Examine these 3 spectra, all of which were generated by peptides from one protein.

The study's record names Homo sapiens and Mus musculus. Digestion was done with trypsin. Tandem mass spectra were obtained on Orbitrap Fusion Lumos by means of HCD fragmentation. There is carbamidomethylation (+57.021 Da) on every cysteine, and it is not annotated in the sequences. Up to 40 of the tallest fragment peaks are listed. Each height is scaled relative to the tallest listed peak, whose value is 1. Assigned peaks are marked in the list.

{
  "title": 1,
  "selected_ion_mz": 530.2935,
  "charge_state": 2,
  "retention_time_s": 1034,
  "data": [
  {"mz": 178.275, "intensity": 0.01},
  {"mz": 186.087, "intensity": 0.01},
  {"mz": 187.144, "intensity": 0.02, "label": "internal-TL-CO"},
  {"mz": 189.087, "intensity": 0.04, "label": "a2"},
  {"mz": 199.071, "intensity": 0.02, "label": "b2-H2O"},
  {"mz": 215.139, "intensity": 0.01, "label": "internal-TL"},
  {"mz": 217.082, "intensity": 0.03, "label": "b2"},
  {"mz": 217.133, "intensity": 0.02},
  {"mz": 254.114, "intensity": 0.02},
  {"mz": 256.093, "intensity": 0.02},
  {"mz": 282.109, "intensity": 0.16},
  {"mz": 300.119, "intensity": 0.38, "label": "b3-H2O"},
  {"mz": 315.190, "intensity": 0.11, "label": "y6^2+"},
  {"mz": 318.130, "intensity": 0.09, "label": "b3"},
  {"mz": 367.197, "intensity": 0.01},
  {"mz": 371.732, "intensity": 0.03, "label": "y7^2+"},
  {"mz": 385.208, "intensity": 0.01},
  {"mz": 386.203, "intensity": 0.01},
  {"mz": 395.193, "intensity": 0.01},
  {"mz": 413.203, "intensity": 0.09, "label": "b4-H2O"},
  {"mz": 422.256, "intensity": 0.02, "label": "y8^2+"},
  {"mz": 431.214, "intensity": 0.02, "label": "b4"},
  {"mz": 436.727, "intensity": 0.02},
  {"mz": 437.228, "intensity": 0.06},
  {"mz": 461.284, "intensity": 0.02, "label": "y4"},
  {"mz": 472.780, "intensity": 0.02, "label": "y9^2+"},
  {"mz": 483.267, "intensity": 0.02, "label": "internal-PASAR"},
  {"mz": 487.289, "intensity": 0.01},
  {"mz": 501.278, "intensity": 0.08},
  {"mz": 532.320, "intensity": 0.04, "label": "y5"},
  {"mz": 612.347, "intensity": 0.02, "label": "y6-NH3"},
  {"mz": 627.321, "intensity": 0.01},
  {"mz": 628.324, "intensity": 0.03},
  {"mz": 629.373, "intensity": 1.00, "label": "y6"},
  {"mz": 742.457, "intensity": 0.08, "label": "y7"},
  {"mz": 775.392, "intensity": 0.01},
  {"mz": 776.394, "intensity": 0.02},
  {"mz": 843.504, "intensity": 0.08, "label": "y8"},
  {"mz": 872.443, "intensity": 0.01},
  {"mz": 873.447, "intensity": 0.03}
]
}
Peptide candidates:
* DTTLPASARK [0.99]

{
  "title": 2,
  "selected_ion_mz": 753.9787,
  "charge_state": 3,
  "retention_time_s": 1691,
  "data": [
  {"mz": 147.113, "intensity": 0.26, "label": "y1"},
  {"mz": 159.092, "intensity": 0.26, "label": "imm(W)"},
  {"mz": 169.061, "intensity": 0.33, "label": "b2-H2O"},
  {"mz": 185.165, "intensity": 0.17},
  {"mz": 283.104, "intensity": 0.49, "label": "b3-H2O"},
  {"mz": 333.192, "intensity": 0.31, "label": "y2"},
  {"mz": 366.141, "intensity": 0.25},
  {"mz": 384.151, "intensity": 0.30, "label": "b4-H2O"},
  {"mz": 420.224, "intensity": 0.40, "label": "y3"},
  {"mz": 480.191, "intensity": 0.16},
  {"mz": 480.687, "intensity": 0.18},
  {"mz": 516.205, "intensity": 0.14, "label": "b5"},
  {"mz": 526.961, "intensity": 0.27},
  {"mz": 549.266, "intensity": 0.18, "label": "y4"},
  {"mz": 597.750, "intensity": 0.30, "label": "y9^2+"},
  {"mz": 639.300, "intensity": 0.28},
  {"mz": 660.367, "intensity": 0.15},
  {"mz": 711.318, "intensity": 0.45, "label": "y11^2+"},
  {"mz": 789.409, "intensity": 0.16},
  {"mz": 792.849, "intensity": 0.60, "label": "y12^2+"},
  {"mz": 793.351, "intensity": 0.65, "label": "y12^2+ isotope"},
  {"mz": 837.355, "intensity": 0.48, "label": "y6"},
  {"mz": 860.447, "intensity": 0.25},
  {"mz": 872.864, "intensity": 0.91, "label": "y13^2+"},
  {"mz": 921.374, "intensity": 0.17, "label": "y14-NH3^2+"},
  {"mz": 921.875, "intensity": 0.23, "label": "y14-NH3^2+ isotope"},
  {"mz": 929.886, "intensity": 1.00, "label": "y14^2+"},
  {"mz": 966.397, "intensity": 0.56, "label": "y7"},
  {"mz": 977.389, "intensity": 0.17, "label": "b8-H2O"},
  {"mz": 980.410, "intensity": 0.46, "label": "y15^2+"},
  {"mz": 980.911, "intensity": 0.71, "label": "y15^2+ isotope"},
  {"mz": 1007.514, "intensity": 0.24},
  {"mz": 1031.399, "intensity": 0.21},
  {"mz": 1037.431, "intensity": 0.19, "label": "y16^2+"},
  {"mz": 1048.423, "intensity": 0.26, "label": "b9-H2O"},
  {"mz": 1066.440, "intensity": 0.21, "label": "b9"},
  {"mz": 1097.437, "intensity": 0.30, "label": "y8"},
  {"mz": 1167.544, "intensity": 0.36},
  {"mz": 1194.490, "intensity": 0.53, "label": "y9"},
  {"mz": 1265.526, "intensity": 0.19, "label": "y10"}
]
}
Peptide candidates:
* EGNTNCYRAPMECQESWK [0.99]

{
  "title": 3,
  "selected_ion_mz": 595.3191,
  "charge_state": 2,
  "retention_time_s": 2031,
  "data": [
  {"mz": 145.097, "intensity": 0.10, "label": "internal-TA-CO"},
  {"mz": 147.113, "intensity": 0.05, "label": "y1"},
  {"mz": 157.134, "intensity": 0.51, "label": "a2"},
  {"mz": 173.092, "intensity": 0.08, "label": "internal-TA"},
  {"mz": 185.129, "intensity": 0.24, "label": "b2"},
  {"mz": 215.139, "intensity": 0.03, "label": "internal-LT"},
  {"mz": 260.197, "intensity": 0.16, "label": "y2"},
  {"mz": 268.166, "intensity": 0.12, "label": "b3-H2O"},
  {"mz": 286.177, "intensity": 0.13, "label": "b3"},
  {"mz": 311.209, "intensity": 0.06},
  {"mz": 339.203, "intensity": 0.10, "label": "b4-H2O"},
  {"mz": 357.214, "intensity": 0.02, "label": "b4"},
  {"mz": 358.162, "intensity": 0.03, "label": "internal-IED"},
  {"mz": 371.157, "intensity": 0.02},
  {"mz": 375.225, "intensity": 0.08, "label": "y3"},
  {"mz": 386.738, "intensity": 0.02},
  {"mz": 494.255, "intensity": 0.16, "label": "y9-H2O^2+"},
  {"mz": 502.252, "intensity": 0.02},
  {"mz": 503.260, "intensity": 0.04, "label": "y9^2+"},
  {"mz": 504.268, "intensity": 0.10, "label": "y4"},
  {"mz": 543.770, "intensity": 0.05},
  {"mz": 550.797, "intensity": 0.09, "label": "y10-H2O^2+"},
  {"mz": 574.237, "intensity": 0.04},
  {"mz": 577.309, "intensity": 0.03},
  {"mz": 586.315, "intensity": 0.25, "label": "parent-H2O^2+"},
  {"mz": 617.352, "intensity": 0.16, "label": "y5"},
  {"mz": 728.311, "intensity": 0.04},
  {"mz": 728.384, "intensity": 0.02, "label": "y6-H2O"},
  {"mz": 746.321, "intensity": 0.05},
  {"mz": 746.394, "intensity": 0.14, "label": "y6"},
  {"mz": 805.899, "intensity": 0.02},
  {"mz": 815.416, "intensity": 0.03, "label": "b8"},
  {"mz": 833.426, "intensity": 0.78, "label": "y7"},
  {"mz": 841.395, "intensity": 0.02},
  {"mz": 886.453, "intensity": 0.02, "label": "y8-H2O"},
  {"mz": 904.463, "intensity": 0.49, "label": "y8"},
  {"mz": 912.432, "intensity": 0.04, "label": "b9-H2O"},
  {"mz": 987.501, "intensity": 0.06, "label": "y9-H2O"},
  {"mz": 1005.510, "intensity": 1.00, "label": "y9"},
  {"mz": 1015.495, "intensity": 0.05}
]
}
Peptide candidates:
* ALTASEIEDLK [0.99]

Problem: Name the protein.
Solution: Hyaluronan mediated motility receptor (HMMR, O75330, Homo sapiens).

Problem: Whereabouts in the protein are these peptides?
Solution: DTTLPASARK (59-68), ALTASEIEDLK (464-474), EGNTNCYRAPMECQESWK (707-724).

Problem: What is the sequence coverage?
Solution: A total of 39 of 724 residues (5%).